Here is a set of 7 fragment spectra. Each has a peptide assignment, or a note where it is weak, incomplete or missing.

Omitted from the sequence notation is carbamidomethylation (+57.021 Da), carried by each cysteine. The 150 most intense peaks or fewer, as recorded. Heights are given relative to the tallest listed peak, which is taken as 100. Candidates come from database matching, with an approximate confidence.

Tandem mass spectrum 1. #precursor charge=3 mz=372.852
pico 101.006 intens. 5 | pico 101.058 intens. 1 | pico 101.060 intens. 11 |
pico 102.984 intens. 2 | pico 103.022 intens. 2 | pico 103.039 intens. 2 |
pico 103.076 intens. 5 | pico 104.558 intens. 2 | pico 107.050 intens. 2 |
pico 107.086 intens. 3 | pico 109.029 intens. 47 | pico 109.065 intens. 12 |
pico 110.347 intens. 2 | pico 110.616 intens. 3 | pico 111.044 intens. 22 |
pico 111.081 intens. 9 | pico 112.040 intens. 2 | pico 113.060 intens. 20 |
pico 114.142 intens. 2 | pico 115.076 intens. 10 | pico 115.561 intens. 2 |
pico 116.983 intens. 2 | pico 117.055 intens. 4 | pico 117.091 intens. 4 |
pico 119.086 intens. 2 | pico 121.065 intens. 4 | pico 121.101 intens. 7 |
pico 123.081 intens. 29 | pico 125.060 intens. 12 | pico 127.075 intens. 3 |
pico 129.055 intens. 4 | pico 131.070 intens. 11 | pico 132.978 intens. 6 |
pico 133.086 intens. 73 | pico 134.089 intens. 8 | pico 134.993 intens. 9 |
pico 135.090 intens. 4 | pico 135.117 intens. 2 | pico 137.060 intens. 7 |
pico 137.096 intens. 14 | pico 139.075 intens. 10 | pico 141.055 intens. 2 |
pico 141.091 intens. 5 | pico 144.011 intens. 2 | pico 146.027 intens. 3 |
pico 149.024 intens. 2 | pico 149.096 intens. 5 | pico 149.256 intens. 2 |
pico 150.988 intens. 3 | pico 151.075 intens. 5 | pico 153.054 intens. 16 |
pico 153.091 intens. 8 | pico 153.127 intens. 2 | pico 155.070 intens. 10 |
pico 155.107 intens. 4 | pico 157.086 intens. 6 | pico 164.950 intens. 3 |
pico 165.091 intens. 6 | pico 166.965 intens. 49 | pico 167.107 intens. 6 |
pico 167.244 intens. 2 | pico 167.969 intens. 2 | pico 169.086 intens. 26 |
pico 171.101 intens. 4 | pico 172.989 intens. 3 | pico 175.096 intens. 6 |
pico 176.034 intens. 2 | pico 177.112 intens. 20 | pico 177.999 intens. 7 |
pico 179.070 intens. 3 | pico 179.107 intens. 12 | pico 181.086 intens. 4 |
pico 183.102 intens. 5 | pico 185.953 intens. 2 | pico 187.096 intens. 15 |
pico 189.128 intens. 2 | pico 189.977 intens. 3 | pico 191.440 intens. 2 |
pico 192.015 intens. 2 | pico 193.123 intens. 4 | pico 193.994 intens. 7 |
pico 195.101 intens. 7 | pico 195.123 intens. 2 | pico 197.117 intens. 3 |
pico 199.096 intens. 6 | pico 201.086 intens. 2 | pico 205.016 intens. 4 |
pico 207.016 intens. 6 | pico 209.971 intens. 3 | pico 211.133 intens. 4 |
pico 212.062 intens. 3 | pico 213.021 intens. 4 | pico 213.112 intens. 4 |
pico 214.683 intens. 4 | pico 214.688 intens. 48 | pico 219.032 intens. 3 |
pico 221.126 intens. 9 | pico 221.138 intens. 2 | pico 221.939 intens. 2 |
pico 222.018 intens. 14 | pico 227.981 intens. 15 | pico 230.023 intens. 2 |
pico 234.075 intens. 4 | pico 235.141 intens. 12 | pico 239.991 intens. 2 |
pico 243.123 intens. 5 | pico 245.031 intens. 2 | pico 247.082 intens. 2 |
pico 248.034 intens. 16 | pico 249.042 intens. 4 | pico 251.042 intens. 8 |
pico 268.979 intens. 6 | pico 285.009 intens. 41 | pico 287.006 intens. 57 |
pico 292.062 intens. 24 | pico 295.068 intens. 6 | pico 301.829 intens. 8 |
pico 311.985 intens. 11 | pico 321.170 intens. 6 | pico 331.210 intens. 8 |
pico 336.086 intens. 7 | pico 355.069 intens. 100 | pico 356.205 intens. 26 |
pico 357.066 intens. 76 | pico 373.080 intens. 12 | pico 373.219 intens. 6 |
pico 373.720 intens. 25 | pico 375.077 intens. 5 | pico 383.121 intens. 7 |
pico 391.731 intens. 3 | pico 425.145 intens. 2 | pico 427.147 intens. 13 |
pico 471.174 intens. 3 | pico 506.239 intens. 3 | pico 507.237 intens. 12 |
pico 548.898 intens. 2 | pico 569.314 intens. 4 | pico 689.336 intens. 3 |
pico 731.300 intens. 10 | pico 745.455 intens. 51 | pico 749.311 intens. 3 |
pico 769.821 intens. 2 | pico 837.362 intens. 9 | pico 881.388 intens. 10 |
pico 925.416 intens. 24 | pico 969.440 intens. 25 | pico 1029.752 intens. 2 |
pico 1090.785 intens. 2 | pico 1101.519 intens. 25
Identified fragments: nothing assigned
What it could be: none found

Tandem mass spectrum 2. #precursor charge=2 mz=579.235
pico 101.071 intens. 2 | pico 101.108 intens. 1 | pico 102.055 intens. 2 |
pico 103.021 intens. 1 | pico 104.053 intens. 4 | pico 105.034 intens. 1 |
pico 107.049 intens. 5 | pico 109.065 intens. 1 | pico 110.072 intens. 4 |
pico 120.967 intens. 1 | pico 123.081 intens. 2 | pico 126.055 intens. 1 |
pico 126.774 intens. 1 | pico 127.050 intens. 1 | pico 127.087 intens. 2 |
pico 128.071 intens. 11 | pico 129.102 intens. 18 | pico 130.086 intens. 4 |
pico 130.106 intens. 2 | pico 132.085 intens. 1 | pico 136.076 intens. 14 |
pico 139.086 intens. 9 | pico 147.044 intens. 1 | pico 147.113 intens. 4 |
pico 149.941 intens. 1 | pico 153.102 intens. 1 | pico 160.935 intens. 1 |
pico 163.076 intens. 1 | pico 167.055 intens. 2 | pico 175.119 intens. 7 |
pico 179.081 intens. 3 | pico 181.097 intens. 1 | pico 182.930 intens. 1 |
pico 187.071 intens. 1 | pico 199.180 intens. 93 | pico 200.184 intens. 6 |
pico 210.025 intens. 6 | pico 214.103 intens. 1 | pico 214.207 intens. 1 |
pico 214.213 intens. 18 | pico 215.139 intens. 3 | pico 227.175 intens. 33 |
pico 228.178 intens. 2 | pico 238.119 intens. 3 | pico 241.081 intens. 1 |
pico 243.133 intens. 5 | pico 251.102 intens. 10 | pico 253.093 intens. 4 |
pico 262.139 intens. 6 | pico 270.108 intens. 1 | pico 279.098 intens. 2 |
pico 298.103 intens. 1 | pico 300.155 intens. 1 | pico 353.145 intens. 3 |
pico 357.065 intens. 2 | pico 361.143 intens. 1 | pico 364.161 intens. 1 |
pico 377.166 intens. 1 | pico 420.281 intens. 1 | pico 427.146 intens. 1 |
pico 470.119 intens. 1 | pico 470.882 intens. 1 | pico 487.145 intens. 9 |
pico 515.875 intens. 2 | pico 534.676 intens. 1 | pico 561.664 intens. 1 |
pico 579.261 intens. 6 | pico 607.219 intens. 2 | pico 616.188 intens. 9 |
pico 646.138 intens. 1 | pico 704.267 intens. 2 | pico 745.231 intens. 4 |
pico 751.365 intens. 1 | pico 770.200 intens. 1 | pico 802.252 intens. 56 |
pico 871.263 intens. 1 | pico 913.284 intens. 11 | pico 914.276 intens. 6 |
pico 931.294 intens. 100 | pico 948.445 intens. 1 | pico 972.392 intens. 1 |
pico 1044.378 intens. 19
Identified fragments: nothing assigned
What it could be: no reliable match

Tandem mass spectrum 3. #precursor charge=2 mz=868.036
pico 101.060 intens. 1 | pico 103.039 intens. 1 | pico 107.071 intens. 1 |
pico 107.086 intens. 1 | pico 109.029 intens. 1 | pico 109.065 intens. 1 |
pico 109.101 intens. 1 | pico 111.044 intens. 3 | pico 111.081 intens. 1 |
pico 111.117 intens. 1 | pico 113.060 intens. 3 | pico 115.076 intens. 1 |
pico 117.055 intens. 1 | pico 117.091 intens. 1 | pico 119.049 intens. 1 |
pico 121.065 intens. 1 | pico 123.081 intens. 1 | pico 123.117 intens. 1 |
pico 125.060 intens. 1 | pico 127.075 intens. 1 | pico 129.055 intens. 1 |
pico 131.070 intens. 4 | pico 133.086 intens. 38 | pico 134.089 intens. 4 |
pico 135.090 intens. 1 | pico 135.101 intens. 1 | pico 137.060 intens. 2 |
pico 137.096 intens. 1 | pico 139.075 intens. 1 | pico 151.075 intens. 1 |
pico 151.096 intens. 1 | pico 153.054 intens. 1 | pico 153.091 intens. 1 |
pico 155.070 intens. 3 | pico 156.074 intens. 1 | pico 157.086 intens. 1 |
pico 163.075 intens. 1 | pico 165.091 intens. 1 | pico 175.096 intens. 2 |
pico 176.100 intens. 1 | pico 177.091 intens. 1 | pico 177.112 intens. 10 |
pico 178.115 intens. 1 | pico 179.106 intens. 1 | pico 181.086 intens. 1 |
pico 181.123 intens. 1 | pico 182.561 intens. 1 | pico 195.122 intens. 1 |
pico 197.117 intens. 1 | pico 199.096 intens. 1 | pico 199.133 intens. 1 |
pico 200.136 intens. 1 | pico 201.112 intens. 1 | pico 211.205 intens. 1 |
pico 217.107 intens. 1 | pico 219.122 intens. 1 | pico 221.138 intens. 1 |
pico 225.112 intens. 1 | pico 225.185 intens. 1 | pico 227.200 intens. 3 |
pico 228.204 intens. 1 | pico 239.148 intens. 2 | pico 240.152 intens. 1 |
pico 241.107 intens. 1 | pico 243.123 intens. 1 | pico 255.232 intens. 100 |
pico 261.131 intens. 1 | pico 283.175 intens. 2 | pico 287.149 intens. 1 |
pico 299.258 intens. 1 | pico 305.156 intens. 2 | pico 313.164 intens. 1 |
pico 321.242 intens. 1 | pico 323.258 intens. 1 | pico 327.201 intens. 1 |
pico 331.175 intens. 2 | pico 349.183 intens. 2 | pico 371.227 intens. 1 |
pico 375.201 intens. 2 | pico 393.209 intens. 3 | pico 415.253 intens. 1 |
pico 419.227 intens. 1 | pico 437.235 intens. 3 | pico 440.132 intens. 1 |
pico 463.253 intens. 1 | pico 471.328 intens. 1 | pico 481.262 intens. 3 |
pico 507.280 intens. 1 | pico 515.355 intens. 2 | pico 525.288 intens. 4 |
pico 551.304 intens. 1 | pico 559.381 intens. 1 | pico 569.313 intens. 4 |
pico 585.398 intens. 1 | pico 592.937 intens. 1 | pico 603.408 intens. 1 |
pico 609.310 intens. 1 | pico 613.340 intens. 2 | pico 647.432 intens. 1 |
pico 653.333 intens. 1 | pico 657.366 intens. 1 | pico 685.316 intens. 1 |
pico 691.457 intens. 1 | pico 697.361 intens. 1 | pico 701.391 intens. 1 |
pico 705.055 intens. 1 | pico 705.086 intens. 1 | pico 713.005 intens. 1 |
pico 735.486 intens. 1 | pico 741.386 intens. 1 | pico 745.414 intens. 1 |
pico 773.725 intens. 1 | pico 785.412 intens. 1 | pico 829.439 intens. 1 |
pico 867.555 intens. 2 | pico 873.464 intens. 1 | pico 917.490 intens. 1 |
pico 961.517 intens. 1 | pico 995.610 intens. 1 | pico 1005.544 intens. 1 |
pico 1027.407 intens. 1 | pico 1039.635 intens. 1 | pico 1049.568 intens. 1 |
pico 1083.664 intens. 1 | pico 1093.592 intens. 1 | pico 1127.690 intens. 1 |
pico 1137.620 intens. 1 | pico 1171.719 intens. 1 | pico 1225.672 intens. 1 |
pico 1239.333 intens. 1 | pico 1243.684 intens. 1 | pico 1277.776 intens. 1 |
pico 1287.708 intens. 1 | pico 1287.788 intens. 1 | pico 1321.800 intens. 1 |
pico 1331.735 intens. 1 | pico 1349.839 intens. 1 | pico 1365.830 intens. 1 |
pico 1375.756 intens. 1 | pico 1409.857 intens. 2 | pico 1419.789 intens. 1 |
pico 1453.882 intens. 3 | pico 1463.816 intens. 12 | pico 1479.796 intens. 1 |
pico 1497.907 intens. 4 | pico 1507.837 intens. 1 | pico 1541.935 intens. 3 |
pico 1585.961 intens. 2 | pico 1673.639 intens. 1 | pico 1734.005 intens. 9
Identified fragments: nothing assigned
What it could be: no reliable match

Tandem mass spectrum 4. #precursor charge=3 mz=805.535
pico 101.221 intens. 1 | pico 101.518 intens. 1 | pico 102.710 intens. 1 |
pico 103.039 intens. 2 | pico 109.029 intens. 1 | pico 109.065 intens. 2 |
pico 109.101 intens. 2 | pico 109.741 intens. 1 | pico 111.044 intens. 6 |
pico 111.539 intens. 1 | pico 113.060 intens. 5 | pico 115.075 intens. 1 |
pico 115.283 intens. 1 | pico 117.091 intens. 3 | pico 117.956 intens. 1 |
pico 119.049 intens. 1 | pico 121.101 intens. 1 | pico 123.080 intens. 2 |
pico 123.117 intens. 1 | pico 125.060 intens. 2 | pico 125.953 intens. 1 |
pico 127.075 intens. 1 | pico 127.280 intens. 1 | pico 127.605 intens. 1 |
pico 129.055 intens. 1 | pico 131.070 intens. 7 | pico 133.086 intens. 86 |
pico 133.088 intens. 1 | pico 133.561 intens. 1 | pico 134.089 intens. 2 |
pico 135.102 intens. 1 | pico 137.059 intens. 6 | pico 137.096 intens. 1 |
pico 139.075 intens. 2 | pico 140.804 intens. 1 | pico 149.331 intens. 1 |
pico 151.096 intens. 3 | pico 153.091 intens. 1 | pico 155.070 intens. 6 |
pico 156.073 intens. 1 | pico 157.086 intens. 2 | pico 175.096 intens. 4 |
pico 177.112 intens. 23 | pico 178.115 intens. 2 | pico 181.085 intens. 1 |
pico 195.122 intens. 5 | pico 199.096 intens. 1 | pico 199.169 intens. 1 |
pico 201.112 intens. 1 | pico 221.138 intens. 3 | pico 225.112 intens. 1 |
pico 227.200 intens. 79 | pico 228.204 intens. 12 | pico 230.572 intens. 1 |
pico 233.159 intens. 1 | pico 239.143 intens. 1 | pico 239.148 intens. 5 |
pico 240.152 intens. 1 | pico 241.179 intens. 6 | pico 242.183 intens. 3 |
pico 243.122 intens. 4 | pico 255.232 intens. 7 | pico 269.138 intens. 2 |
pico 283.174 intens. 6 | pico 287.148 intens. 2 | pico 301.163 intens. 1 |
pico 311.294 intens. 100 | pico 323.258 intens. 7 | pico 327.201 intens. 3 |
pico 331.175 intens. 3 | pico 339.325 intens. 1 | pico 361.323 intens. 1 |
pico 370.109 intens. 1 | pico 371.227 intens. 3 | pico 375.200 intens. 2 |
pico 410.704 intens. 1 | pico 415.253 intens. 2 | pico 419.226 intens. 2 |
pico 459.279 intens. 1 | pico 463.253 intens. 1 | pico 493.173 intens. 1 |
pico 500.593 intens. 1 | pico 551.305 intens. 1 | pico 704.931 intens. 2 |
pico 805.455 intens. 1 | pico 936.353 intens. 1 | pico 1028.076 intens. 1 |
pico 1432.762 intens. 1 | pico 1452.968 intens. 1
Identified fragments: nothing assigned
What it could be: none found

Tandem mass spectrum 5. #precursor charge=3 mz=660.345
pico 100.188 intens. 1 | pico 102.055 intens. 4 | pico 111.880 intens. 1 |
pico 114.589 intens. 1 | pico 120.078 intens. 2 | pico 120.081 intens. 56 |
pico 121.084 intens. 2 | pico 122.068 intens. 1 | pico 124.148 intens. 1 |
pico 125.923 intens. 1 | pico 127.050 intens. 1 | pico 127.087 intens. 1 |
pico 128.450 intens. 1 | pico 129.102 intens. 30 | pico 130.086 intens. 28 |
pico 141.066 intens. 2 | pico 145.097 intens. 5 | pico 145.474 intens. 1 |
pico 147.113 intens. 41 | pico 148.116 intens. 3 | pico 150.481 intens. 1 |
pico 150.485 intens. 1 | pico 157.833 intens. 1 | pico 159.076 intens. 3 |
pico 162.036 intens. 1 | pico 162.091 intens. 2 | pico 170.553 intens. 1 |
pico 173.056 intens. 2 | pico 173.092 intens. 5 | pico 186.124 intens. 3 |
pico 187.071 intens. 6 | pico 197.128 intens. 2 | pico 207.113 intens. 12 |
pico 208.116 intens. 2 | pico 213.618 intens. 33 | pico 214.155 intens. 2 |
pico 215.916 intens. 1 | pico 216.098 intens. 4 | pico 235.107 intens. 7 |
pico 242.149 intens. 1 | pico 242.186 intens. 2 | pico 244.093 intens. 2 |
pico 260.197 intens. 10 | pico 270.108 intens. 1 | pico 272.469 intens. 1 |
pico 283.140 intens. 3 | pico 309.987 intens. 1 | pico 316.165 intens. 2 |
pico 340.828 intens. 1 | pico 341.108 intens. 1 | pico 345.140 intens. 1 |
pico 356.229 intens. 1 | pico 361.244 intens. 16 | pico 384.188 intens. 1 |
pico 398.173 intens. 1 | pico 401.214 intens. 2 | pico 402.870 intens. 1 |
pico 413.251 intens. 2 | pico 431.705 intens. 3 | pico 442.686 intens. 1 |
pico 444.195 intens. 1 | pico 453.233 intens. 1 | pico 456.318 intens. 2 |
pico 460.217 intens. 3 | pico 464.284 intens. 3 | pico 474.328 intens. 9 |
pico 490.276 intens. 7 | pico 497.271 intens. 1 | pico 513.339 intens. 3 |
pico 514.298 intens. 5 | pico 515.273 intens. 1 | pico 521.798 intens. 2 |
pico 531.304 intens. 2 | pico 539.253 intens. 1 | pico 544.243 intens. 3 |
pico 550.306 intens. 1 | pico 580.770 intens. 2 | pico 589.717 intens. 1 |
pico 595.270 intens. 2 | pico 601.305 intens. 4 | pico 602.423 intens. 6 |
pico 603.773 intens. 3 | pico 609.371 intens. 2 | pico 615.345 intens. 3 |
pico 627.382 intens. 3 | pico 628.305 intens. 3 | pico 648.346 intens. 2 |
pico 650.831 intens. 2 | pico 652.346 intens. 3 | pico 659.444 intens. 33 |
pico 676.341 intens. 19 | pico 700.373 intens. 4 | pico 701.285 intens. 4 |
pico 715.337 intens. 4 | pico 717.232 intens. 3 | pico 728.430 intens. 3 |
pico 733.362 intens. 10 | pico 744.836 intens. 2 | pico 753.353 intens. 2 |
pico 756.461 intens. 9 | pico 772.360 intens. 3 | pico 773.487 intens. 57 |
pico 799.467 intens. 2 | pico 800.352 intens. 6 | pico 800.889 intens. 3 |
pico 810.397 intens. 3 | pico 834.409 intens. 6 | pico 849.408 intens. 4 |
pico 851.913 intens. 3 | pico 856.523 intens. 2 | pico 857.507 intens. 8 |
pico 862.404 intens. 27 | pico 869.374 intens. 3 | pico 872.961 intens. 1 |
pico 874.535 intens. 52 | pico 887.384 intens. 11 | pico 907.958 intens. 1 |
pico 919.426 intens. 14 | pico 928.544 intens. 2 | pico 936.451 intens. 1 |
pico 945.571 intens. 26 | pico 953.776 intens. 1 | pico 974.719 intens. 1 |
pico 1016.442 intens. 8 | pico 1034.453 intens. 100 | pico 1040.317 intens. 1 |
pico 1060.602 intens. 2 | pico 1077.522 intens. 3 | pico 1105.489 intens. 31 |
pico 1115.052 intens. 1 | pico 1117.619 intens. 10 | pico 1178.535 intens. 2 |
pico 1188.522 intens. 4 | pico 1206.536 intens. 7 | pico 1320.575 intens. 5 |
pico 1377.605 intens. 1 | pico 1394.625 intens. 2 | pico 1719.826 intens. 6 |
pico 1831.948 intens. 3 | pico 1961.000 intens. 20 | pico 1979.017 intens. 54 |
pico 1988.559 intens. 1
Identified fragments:
102.055: Imm-E
120.081: Imm-F
121.084: Imm-F isotope
384.188: y3-NH3
401.214: y3
497.271: y4-NH3
514.298: y4
603.773: b9-H2O++
609.371: y5-H2O
627.382: y5
700.373: y11++
733.362: b11++
907.958: y14-NH3++
1206.536: b9-H2O
1831.948: y14
1979.017: parent
What it could be:
  FFREECQNLKLIPER, probability 60%
  anything else, probability 40%

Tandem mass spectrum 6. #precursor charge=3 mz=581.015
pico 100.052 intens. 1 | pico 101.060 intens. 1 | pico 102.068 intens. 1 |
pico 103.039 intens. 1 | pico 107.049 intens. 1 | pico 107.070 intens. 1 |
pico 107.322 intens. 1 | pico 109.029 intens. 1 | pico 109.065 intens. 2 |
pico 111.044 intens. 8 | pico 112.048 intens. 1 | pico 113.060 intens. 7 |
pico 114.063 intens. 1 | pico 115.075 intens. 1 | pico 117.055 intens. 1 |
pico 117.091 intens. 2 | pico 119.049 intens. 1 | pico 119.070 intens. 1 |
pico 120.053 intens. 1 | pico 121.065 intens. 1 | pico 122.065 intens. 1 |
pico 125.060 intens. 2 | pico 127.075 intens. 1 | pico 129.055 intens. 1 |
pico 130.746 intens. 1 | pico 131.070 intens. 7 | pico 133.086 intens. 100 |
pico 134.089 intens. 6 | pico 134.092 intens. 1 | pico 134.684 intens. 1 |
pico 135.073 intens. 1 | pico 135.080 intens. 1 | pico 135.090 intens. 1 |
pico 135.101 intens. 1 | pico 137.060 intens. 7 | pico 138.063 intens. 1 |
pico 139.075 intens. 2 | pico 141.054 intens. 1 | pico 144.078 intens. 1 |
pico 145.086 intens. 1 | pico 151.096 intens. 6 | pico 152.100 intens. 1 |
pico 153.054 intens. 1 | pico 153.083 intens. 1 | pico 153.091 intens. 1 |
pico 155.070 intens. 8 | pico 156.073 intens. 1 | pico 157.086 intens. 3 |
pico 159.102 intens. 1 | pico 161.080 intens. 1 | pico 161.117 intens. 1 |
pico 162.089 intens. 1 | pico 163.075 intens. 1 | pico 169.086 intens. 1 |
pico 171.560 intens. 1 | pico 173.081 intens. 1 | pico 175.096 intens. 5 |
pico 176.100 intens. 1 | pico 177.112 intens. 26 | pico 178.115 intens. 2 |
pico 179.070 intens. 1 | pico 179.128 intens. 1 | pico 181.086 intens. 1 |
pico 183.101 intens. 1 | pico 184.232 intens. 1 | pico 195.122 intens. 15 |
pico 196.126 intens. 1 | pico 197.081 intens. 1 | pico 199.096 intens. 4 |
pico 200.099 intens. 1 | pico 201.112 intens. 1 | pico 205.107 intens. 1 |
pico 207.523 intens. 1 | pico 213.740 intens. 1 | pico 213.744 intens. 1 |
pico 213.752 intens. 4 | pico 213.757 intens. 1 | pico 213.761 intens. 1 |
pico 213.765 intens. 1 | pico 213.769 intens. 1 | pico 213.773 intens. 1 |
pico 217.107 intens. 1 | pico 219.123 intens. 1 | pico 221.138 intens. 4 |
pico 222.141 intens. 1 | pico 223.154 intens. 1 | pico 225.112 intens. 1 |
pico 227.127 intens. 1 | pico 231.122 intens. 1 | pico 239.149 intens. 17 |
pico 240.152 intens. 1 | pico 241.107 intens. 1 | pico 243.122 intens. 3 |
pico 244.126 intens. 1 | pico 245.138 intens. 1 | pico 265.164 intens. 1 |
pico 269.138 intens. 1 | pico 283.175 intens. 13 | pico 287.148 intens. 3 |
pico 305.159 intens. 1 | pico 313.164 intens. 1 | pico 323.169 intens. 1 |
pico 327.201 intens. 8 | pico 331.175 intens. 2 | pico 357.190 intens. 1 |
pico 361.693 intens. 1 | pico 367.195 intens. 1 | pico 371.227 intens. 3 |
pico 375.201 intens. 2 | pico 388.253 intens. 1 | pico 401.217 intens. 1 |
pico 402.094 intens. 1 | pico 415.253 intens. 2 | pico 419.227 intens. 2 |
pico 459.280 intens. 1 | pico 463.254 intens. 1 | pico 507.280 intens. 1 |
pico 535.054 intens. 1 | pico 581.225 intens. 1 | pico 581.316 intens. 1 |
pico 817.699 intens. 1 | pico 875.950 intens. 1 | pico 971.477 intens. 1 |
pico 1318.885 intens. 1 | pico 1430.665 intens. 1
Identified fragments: nothing assigned
What it could be: none found

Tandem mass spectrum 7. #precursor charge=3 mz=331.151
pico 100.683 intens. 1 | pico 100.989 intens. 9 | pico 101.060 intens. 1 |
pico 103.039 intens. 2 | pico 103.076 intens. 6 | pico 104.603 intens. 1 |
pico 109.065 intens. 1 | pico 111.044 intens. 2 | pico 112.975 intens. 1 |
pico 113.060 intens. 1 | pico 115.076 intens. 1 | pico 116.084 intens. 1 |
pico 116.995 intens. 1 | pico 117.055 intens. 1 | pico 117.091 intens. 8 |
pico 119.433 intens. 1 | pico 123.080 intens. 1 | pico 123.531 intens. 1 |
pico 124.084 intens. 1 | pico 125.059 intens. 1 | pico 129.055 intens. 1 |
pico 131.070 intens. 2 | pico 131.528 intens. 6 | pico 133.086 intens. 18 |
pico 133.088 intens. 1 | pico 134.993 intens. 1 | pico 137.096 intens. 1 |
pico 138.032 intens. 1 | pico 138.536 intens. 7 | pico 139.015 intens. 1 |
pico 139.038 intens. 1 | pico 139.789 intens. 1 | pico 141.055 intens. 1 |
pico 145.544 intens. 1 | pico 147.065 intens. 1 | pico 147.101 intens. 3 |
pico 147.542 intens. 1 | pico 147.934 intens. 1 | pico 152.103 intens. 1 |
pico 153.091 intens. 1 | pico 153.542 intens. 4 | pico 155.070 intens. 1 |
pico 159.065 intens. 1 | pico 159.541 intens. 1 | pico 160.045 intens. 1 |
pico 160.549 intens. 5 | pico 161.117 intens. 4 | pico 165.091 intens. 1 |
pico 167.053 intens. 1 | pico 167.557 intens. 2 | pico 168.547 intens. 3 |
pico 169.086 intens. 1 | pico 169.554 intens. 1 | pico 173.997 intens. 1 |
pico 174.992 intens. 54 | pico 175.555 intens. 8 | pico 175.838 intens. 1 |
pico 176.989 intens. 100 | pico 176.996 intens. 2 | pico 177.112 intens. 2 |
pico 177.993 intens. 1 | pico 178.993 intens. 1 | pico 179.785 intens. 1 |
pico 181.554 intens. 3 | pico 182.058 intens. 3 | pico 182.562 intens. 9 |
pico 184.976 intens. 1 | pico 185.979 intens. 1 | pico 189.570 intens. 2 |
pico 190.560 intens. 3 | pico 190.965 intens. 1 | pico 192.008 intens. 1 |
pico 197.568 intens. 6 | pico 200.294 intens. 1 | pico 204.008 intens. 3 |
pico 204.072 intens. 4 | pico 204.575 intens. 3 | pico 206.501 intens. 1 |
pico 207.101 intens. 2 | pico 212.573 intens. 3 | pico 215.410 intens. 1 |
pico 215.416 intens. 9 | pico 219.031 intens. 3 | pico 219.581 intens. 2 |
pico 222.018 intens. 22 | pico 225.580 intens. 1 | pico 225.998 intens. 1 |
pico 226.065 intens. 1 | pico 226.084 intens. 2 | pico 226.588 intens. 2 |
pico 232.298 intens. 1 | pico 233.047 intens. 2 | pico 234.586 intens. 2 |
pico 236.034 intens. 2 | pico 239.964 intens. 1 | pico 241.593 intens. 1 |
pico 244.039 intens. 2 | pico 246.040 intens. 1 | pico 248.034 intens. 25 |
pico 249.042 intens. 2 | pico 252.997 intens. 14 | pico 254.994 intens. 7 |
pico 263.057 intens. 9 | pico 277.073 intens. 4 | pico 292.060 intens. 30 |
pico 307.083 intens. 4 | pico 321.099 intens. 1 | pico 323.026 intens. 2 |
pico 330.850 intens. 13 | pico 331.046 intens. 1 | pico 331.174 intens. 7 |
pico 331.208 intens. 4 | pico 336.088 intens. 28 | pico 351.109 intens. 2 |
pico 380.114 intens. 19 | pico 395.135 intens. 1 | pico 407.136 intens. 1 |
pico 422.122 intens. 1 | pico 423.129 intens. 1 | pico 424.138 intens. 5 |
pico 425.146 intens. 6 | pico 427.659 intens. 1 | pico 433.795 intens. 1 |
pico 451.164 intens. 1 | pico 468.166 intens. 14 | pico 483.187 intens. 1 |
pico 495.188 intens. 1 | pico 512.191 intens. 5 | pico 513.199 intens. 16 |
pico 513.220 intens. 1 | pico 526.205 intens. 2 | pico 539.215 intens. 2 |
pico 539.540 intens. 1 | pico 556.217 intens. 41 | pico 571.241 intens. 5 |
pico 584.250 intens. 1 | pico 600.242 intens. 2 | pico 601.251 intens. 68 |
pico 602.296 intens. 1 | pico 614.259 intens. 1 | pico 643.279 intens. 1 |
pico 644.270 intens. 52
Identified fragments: nothing assigned
What it could be: unassigned

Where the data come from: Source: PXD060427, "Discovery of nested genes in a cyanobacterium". Origin (species): Synechocystis sp. PCC 6803. High-density culture, rhamnose induction 24 h, bead lysis, DDM solubilisation, anti-FLAG M2 co-IP, FLAG peptide elution; Lys-C/trypsin digestion, StageTip cleanup; EASY-nLC 1200 C18 36 min gradient, Q Exactive HF DDA top7 HCD. The protease here was trypsin. Data acquired on Q Exactive HF. Note that fragments of known charge are reported as if singly charged.